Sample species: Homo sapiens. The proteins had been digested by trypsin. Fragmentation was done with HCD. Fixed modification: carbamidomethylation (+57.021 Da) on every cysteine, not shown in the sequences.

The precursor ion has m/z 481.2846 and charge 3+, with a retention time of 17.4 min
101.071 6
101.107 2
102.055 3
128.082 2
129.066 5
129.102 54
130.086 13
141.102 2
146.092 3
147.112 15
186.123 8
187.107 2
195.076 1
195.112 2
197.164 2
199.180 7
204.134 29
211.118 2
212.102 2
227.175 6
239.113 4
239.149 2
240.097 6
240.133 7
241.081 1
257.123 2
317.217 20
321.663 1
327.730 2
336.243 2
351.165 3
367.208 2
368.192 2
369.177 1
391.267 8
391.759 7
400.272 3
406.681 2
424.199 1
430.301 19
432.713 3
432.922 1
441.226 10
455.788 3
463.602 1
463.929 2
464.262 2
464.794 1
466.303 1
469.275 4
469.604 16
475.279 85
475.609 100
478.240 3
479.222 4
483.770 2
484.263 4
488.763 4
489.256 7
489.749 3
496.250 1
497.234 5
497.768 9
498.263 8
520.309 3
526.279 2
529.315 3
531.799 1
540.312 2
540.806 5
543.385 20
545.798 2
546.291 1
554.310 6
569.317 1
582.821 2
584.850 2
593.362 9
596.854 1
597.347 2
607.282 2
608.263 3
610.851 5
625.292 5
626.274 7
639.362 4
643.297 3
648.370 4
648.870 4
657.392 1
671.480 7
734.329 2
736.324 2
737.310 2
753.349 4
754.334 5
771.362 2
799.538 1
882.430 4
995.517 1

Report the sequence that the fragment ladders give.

The 3+ precursor ion, m/z 481.2846, has neutral mass 1440.832 Da.

y-ion ladder, read starting at the C-terminus, from H2O plus a proton (19.018):
y1 147.112: +128.094 = K
y2 204.134: +57.022 = G
y3 317.217: +113.083 = L/I
y4 430.301: +113.084 = L/I
y5 543.385: +113.084 = L/I
y6 671.480: +128.095 = K
y7 799.538: +128.058 = Q
Delta (MH+ - last y): 642.30 = an unassigned stretch

b series, read from the N-terminus, starting from a proton (1.007):
b2 257.123: +256.116 = perhaps Q + Q
b(n) 643.297: +386.174 = an unassigned stretch
b(n) 771.362: +128.065 = Q

The steps fix {256.116}{386.174}QKLLLGK, where a mass stands for residues that they leave open. Leu and Ile weigh the same, so both are written L.

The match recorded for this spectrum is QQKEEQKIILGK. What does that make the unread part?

256.116 = QQ (calculated 256.117)
386.174 = KEE (calculated 386.180)
Whole peptide: calculated 1440.830 Da, measured 1440.832.

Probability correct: 99%
Fragment ions: 101.07 -> a1, 101.11 -> K immonium, 102.06 -> E immonium, 129.10 -> y1-H2O, 130.09 -> y1-NH3, 147.11 -> y1, 186.12 -> y2-H2O, 187.11 -> y2-NH3, 199.18 -> internal II-CO, 204.13 -> y2, 227.18 -> internal II, 239.11 -> b2-H2O, 240.10 -> b2-NH3, 257.12 -> b2, 317.22 -> y3, 327.73 -> y6-NH3 2+, 336.24 -> y6 2+, 367.21 -> b3-H2O, 368.19 -> b3-NH3, 391.76 -> y7-NH3 2+, 400.27 -> y7 2+, 430.30 -> y4, 441.23 -> b7-H2O 2+, 455.79 -> y8-H2O 2+, 464.79 -> y8 2+, 475.28 -> precursor-H2O 3+, 475.61 -> precursor-NH3 3+, 496.25 -> b4-H2O, 497.23 -> b4-NH3, 497.77 -> b8-H2O 2+, 498.26 -> b8-NH3 2+, 520.31 -> y9-H2O 2+, 529.32 -> y9 2+, 543.39 -> y5, 554.31 -> b9-H2O 2+, 584.85 -> y10-NH3 2+, 593.36 -> y10 2+, 610.85 -> b10-H2O 2+, 625.29 -> b5-H2O, 626.27 -> b5-NH3, 639.36 -> b11-H2O 2+, 643.30 -> b5, 648.37 -> b11 2+, 648.87 -> b11 2+ isotope, 657.39 -> y11 2+, 671.48 -> y6, 753.35 -> b6-H2O, 754.33 -> b6-NH3, 771.36 -> b6, 799.54 -> y7, 882.43 -> b7-NH3, 995.52 -> b8-NH3